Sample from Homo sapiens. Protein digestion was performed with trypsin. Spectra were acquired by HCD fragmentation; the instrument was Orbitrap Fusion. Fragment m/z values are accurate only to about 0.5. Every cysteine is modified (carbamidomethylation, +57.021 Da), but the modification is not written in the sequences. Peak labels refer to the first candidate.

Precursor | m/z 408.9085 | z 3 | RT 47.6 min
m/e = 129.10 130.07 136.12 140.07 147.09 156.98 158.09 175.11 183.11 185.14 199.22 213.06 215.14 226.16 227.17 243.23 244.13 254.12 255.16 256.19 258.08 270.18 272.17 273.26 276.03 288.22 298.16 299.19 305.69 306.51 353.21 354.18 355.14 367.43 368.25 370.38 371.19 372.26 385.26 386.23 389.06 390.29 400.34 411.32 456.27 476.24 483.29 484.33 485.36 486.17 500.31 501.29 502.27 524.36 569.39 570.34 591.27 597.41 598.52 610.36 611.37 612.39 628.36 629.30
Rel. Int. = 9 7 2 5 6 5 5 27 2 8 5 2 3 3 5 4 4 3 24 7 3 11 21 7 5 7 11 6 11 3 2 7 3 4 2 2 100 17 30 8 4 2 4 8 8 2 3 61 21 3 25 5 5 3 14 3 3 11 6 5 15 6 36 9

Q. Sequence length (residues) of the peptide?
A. It contains 10 residues.

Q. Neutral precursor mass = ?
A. Using (m/z − 1.00728) × 3, the mass is 1223.704 Da.

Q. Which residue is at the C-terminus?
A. Arginine (R).

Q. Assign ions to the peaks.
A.
m/z 371.19: b3 or y6++
m/z 484.33: b4
m/z 628.36: y5
m/z 385.26: y3
m/z 175.11: y1
m/z 500.31: y4
m/z 255.16: y2-NH3
m/z 272.17: y2
m/z 611.37: y5-NH3
m/z 597.41: b5
m/z 305.69: y5-H2O++
m/z 129.10: a1
m/z 629.30: y5 M+1
m/z 386.23: y3 M+1
m/z 612.39: y5-NH3 M+1
m/z 598.52: b5 M+1
m/z 501.29: y4 M+1
m/z 353.21: b3-H2O

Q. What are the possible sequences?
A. RVDLIQDLPR
Reliability: confident

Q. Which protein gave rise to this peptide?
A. Titin (TTN, Q8WZ42), residues 18881 to 18890.

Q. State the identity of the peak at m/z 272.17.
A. The peak at m/z 272.17 is the ion y2, which here means the last 2 residues (PR), charge 1+.

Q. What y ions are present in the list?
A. y1, y2, y3, y4 and y5.

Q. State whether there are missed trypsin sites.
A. Count: 1. Location: after R1.